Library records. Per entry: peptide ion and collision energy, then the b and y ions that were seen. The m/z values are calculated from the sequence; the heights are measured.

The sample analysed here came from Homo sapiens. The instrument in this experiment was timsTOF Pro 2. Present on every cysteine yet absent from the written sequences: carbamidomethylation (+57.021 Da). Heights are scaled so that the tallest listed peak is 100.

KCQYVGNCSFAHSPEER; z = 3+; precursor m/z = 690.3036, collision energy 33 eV
304.162(67) y2, 377.678(70) y6^2+, 417.191(12) b3, 425.697(43) b7^2+,
433.204(28) y3, 530.246(100) y9^2+, 530.257(12) y4, 580.255(12) b4,
610.262(29) y10^2+, 617.289(24) y5, 679.323(51) b5, 726.811(29) b12^2+,
754.348(53) y6, 825.385(28) y7, 883.375(44) b15^2+, 890.889(49) y15^2+,
970.904(27) y16^2+, 1010.418(42) b8, 1059.485(37) y9

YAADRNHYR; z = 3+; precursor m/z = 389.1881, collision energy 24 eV
235.108(5) b2, 238.124(2) y3^2+, 295.146(9) y4^2+, 338.182(11) y2,
346.162(2) b6^2+, 373.196(18) y5^2+, 414.691(7) b7^2+, 430.710(12) y6^2+,
466.228(54) y7^2+, 475.241(11) y3, 501.747(100) y8^2+, 577.273(3) b5,
589.284(23) y4, 828.375(5) b7

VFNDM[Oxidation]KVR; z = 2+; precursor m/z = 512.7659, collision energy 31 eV
247.144(59) b2, 402.282(74) y3, 549.318(13) y4, 664.345(100) y5,
778.388(55) y6, 925.456(14) y7

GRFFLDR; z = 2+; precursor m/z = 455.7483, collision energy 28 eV
214.130(18) b2, 290.146(6) y2, 361.198(39) b3, 403.230(57) y3,
508.267(32) b4, 550.298(74) y4, 621.351(100) b5, 697.367(79) y5,
736.378(51) b6

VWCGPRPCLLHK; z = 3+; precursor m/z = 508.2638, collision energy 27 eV
284.172(53) y2, 397.256(86) y3, 539.303(68) y9^2+, 619.318(100) y10^2+,
620.310(39) b10^2+, 712.358(31) y11^2+, 767.423(42) y6, 1423.709(14) y11

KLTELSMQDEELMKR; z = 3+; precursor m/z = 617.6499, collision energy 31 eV
242.186(71) b2, 303.214(42) y2, 343.234(25) b3, 403.215(79) y6^2+,
434.254(76) y3, 460.729(54) y7^2+, 472.277(51) b4, 524.758(47) y8^2+,
547.338(89) y4, 585.361(31) b5, 588.284(27) b10^2+, 590.278(79) y9^2+,
633.794(71) y10^2+, 672.393(71) b6, 676.381(100) y5, 690.336(70) y11^2+,
754.858(29) y12^2+, 803.433(79) b7, 805.382(28) y13^2+, 805.424(11) y6,
920.451(67) y7, 1046.519(37) b9, 1048.509(11) y8, 1175.561(57) b10,
1179.550(65) y9, 1266.582(24) y10, 1379.666(11) y11

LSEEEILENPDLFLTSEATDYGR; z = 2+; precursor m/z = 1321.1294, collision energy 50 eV
395.204(18) y3, 510.231(45) y4, 588.251(22) b5, 611.278(18) y5,
682.315(100) y6, 701.335(60) b6, 811.358(19) y7, 814.419(39) b7,
898.390(51) y8, 943.462(41) b8, 999.438(31) y9, 1057.505(9) b9,
1112.522(45) y10, 1154.558(34) b10, 1259.590(9) y11, 1269.584(25) b11,
1382.669(10) b12, 1529.737(35) b13, 1584.754(19) y14, 1698.797(9) y15